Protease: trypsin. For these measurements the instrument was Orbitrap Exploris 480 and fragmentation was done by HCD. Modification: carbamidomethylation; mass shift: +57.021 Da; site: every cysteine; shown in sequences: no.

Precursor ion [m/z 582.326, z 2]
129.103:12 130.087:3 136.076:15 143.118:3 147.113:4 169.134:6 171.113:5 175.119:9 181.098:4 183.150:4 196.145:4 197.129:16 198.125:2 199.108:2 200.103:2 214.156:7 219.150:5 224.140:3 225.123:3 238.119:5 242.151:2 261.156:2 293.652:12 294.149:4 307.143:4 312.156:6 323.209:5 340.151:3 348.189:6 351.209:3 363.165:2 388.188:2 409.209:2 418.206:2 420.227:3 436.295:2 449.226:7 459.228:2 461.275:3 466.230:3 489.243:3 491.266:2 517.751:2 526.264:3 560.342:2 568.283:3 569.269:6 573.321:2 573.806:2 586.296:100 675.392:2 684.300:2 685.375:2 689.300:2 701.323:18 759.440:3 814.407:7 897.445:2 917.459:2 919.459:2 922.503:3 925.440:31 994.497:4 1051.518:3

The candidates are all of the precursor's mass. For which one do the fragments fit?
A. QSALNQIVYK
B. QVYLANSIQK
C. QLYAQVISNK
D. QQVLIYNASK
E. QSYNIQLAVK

Candidate C.

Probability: 99%
Interpreted peaks:
y(1)-H2O 129.103
y(1)-NH3 130.087
imm Y 136.076
y(1) 147.113
int AQ 200.103
a(2) 214.156
b(2)-H2O 224.140
b(2)-NH3 225.123
b(2) 242.151
y(2) 261.156
y(3) 348.189
int YAQ 363.165
b(3)-NH3 388.188
b(4)-NH3 459.228
y(4) 461.275
y(5) 560.342
prec-H2O^2+ 573.321
b(5)-H2O 586.296
b(6)-H2O 685.375
y(7) 759.440
y(8) 922.503